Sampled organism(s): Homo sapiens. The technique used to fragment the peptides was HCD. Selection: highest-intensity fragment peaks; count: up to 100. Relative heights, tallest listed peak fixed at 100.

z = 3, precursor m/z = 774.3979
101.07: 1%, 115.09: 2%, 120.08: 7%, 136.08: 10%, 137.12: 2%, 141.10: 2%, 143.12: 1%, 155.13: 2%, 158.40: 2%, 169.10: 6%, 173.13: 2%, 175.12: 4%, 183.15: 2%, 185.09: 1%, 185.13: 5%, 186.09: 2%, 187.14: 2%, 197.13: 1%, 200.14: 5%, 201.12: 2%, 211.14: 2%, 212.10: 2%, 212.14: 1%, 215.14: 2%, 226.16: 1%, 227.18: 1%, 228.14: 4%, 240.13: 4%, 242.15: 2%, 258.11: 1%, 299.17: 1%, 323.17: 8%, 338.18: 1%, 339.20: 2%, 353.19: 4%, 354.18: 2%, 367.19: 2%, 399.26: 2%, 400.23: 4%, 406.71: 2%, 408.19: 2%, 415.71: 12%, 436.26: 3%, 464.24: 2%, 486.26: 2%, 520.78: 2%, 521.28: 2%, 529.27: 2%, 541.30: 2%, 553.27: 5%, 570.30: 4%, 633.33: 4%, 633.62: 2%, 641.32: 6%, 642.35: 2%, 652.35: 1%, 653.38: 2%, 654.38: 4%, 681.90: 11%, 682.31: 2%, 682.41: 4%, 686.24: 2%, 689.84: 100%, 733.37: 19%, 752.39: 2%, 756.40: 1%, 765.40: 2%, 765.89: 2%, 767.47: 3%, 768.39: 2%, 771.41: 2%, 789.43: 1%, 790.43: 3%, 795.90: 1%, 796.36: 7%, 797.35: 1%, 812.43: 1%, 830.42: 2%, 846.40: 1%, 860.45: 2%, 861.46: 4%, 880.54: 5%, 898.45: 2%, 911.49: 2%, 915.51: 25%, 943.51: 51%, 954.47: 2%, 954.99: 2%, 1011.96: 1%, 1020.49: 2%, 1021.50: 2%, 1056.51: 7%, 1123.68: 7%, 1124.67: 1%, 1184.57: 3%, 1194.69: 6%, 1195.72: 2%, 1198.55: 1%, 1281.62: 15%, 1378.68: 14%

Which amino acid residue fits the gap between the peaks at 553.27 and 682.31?
A residue mass of 129.04, that of glutamate (E), matches the observed gap of 129.04.

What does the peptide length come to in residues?
Number of residues: 20.

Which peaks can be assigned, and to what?
175.12 (y1 +R), 338.18 (y2 +Y), 553.27 (y4 +SQ), 682.31 (y5 +E), 796.36 (y6 +N), 1056.51 (y8 +IF), 1184.57 (y9 +Q), 1281.62 (y10 +P), 641.32 (y10^2+), 1378.68 (y11 +P), 689.84 (y11^2+), 570.30 (b6), 733.37 (b7 +Y), 367.19 (b7^2+), 830.42 (b8 +P), 415.71 (b8^2+), 943.51 (b9 +L), 520.78 (b10^2+ +P), 633.33 (b12^2+ +PQ), 406.71 (b8-H2O^2+), 915.51 (a9), 768.39 (parent-H2O^3+), 141.10 (internal PA-CO), 169.10 (internal PA), 183.15 (internal PL-CO), 211.14 (internal PL), 242.15 (internal QI), 323.17 (internal PPQ), 339.20 (internal PQI), 101.07 (Q immonium), 120.08 (F immonium), 136.08 (Y immonium), 521.28 (b10^2+ isotope)

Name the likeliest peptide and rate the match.
SRPATGYPLPPQIFNESQYR, 99%

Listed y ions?
y1, y2, y4, y5, y6, y8, y9, y10 and y11.

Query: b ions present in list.
b6, b7, b8, b9, b10 and b12.

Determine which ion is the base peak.
m/z 689.84 is labelled y11^2+, which refers to the last 11 residues (PPQIFNESQYR), charge 2+.